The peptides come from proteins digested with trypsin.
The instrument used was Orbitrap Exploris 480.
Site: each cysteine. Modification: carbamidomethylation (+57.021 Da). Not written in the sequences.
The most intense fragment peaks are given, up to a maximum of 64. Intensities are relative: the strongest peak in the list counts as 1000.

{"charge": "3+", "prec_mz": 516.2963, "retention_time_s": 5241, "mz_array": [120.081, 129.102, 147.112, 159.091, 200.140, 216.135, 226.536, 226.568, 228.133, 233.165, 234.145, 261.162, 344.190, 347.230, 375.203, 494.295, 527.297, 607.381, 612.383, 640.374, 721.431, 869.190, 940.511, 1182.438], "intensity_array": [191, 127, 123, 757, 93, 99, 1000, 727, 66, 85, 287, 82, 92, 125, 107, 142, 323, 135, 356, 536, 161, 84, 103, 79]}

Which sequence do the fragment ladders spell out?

The precursor is at m/z 516.2963, its charge is 3+, and its neutral mass is 1545.867 Da.

The y series is read from the C-terminus and starts from water plus a proton (19.018):
y1 147.112: +128.094 = K
y2 234.145: +87.033 = S
y3 347.230: +113.085 = L/I
y4 494.295: +147.065 = F
y5 607.381: +113.086 = L/I
y6 721.431: +114.050 = N
From the last y ion up to MH+: 825.44 = residues not identified by this step

Reading from the N-terminal end, the b series starts at a proton (1.007):
b ion 527.297: +526.290 = residues not identified by this step
b ion 640.374: +113.077 = L/I
b ion 940.511: +300.137 = a gap that fits H + Y, or N + W (order open)

The complement of y 721.431 lies 186.08 from b 640.374: W

From these steps alone: [526.290 Da]LWNLFLSK. Mass does not tell L from I, so L stands for either.

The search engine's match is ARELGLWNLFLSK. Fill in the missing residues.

526.290: ARELG, 526.286 by calculation
Total: 1545.867 Da calculated, 1545.867 Da from the precursor.

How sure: near certain
Matched peaks: imm. W (159.091), b6 (640.374), a6 (612.383), b5 (527.297), y2 (234.145), imm. F (120.081), y6 (721.431), y4 (494.295), y5 (607.381), y1-H2O (129.102), y3 (347.230), y1 (147.112), int(NLF) (375.203), b8 (940.511), y2-H2O (216.135), int(NL-CO) (200.140), int(LF-CO) (233.165), int(LF) (261.162), int(NL) (228.133)